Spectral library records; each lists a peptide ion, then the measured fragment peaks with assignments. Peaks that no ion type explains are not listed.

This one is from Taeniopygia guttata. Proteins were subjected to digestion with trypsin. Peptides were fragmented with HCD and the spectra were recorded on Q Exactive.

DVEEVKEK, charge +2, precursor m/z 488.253
72.0813:17.5 immonium V | 84.0813:9.8 immonium K-NH3 | 88.0400:2.4 a1 | 102.0556:2.5 immonium E | 129.1025:18.0 y1-H2O |
147.1127:3.3 y1 | 187.1075:100.0 a2 | 215.1026:18.6 b2 | 228.1685:2.4 VK internal | 276.1549:3.1 y2 |
344.1428:2.4 b3 | 404.2502:3.4 y3 | 503.3154:4.1 y4 | 632.3649:3.2 y5 | 743.3922:4.7 y6-H2O |
761.4050:25.3 y6
Conf.: 0.99

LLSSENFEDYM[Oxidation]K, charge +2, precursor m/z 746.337
120.0809:3.1 immonium F | 129.1023:5.0 y1-H2O | 130.0860:4.2 y1-NH3 | 136.0761:3.2 immonium Y | 147.0762:3.0 SS-CO internal |
147.1127:7.8 y1 | 157.0609:3.1 SS-H2O internal | 173.1292:3.9 LS-CO internal | 175.0718:4.3 SS internal | 183.1131:1.4 LS-H2O internal |
189.0874:2.3 SE-CO internal | 199.1805:100.0 a2 | 201.1230:6.9 LS internal | 217.0820:3.0 SE internal | 226.0830:1.2 EN-H2O internal |
227.1753:35.9 b2 | 230.1504:2.9 y2-CH4SO | 244.0922:2.0 EN internal | 262.1195:1.3 NF internal | 286.1039:5.7 SSE-H2O internal |
294.1485:10.2 y2 | 296.1967:3.0 b3-H2O | 304.1150:1.1 SSE internal | 311.1054:1.2 YM[Oxidation] internal | 314.2074:6.3 b3 |
383.2278:1.0 b4-H2O | 393.2122:5.4 y3-CH4SO | 457.2119:10.2 y3 | 508.2383:4.6 y4-CH4SO | 572.2393:8.7 y4 |
637.2795:4.5 y5-CH4SO | 683.2698:2.8 y5-H2O | 701.2810:8.3 y5 | 784.3501:4.1 y6-CH4SO | 848.3491:8.2 y6 |
898.3936:6.4 y7-CH4SO | 945.3569:1.1 y7-NH3 | 962.3888:9.6 y7 | 1027.4299:2.9 y8-CH4SO | 1114.4750:6.3 y9-CH4SO |
1178.4585:5.7 y9 | 1201.5001:24.2 y10-CH4SO | 1247.4856:1.1 y10-H2O | 1265.5012:20.1 y10 | 1378.5748:1.4 y11
Conf.: 0.99

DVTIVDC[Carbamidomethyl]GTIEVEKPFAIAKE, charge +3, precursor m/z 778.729
187.1077:100.0 a2 | 215.1026:53.3 b2 | 276.1555:23.4 y2 | 298.1397:68.4 b3-H2O | 316.1494:46.2 b3 |
347.1923:21.8 y3 | 411.2237:29.4 b4-H2O | 429.2358:14.4 b4 | 775.4475:17.1 y7 | 846.4281:9.5 y15++ |
903.5364:11.8 y8 | 903.9476:10.0 y16++ | 953.4836:19.4 y17++ | 1032.5776:12.2 y9 | 1131.6465:15.1 y10 |
1260.6851:24.4 y11 | 1373.7550:11.1 y12
Conf.: 0.90

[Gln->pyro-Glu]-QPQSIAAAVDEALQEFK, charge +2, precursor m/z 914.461
129.1024:40.0 y1-H2O | 130.0866:19.1 y1-NH3 | 147.1127:37.7 y1 | 214.1182:18.5 AAA internal | 242.1501:12.4 AAV internal |
294.1790:19.4 y2 | 337.1499:92.1 b3 | 405.2168:12.9 y3-H2O | 406.1717:100.0 b4-H2O | 423.2223:12.5 y3 |
424.1778:33.0 b4 | 509.2709:16.6 a5 | 519.2563:70.4 b5-H2O | 537.2644:35.3 b5 | 551.2859:20.7 y4 |
608.3016:32.5 b6 | 664.3723:19.5 y5 | 679.3418:19.4 b7 | 735.4009:13.4 y6 | 864.4436:12.9 y7 |
979.4720:36.1 y8 | 1078.5422:29.2 y9 | 1149.5763:27.3 y10 | 1220.6274:32.8 y11 | 1291.6555:70.8 y12
Conf.: 0.99